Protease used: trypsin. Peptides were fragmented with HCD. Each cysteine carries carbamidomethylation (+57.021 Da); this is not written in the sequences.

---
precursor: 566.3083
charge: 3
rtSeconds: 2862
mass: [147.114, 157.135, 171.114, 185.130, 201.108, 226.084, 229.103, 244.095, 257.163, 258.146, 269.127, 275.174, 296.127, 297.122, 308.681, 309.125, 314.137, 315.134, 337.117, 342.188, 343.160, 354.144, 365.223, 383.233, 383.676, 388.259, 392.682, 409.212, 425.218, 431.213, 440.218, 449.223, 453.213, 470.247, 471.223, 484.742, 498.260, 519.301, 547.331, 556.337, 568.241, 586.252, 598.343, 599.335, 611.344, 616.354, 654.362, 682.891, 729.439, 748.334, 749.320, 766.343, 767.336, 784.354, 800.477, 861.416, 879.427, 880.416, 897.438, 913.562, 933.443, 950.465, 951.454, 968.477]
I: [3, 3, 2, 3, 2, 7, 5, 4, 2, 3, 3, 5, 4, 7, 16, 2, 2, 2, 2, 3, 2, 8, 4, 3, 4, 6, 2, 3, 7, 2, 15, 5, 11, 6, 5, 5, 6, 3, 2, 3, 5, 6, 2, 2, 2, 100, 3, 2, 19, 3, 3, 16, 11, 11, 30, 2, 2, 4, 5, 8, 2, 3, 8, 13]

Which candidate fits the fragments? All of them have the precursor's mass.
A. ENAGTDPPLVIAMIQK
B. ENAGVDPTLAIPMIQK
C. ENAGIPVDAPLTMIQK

B fits best.

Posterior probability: 0.99
Assigned peaks: 147.114 -> y1; 157.135 -> internal LA-CO; 185.130 -> internal LA; 201.108 -> internal PM-CO; 226.084 -> b2-H2O; 229.103 -> internal PM; 244.095 -> b2; 257.163 -> y2-H2O; 258.146 -> y2-NH3; 275.174 -> y2; 296.127 -> internal DPT-H2O; 297.122 -> b3-H2O; 308.681 -> y5²⁺; 314.137 -> internal DPT; 315.134 -> b3; 342.188 -> internal IPM; 354.144 -> b4-H2O; 365.223 -> y6²⁺; 383.233 -> internal PTLA; 388.259 -> y3; 453.213 -> b5-H2O; 470.247 -> internal PMIQ; 471.223 -> b5; 519.301 -> y4; 547.331 -> y10-H2O²⁺; 556.337 -> y10²⁺; 568.241 -> b6-H2O; 586.252 -> b6; 616.354 -> y5; 682.891 -> y13-H2O²⁺; 729.439 -> y6; 766.343 -> b8-H2O; 784.354 -> b8; 800.477 -> y7; 879.427 -> b9-H2O; 880.416 -> b9-NH3; 897.438 -> b9; 913.562 -> y8; 950.465 -> b10-H2O; 951.454 -> b10-NH3; 968.477 -> b10